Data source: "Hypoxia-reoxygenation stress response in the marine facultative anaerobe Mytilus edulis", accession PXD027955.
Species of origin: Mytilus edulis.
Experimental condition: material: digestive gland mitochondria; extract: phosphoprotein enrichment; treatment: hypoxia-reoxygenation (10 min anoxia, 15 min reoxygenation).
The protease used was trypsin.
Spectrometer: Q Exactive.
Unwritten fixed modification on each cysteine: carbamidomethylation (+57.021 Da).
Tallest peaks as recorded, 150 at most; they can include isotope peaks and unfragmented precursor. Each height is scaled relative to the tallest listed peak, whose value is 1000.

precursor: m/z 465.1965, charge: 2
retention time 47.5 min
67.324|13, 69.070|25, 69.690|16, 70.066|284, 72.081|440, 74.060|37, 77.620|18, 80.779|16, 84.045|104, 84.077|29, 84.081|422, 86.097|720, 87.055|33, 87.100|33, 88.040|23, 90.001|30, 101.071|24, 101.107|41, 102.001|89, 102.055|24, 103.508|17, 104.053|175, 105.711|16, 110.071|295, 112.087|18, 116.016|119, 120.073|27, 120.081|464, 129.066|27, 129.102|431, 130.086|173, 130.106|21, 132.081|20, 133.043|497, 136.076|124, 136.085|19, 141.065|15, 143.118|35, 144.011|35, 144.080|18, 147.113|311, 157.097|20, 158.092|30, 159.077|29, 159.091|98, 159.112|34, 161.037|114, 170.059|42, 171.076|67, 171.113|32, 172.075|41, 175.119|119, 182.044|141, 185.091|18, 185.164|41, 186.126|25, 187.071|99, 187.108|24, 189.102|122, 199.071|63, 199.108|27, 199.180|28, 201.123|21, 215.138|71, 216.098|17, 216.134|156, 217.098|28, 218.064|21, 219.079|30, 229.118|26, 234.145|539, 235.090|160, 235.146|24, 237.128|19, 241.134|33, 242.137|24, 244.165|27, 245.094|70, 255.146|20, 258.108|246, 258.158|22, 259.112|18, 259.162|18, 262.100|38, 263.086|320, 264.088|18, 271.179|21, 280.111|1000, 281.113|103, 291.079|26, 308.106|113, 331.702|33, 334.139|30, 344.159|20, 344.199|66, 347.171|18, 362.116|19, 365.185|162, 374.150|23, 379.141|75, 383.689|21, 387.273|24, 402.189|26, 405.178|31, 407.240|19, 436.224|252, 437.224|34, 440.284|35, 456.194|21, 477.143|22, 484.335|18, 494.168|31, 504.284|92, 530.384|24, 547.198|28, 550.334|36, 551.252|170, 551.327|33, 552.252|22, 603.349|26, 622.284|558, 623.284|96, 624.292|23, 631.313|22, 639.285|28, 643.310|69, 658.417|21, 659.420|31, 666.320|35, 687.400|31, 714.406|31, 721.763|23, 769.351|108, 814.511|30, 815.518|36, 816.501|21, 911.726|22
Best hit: CFADAMSK (confidence 99%)
Calculated mass: 928.3783 Da
Precursor error: +0.2 ppm
Matched intensity: 53%
Bond coverage: 7 of 7
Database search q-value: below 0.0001
Protein match: NDUFA10 (MEDL_625, A0A8S3PP27)
Location: 196-203
Protein's organism: Mytilus edulis
Neutral mass: 928.378 Da
Order taken from the database: none
Fragment annotation: 147.113 (y1); 234.145 (y2); 365.185 (y3); 436.224 (y4); 551.252 (y5); 622.284 (y6); 769.351 (y7); 308.106 (b2); 379.141 (b3); 494.168 (b4); 129.102 (y1-H2O); 130.086 (y1-NH3); 216.134 (y2-H2O); 347.171 (y3-H2O); 547.198 (b5-H2O); 133.043 (a1); 280.111 (a2); 456.194 (prec-H2O^2+); 159.077 (AD-CO internal); 187.071 (AD internal); 219.079 (MS internal); 258.108 (ADA internal); 334.139 (FAD internal); 405.178 (FADA internal); 84.081 (imm(K-NH3)); 88.040 (imm(D)); 101.107 (imm(K)); 104.053 (imm(M)); 120.081 (imm(F)); 130.106 (y1-H2O isotope); 235.146 (y2 isotope); 259.112 (ADA internal isotope); 281.113 (a2 isotope); 437.224 (y4 isotope); 552.252 (y5 isotope); 623.284 (y6 isotope); 624.292 (y6 2nd isotope)